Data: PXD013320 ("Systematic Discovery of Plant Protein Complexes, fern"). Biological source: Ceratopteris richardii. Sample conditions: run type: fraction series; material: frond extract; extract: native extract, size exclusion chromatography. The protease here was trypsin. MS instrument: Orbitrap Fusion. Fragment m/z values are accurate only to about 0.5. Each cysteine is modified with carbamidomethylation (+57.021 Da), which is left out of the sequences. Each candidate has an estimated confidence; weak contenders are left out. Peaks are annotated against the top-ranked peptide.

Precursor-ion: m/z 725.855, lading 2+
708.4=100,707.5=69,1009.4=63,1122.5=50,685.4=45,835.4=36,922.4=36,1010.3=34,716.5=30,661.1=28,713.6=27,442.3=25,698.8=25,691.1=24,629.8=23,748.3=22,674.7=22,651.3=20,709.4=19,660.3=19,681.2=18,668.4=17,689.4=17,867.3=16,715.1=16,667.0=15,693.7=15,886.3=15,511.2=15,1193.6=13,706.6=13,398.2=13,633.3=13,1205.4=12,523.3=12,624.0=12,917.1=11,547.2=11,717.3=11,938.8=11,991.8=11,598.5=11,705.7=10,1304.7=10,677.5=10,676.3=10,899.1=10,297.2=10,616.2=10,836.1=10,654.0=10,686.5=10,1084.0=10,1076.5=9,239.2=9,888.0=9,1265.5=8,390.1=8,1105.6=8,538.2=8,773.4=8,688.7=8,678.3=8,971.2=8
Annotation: 547.2 y5; 748.3 y7; 835.4 y8; 922.4 y9; 1009.4 y10; 1122.5 y11; 1193.6 y12; 676.3 y14++; 442.3 b5; 616.2 b7; 1076.5 b12; 1205.4 b13; 1304.7 b14; 511.2 b6-H2O; 685.4 b8-H2O; 773.4 b9-NH3; 886.3 b10-H2O; 686.5 b8-H2O isotope; 1010.3 y10 isotope
Leading candidate: VSAALSSSSNGDEVK (99%)
Elemental formula: C58H99N17O26
Calculated mass: 1449.6947 Da
Matched intensity: 36%
Cleavages seen: 11 of 14
Neutral mass: 1449.695 Da
Order taken from the database: S2-A3, S9-N10, G11-D12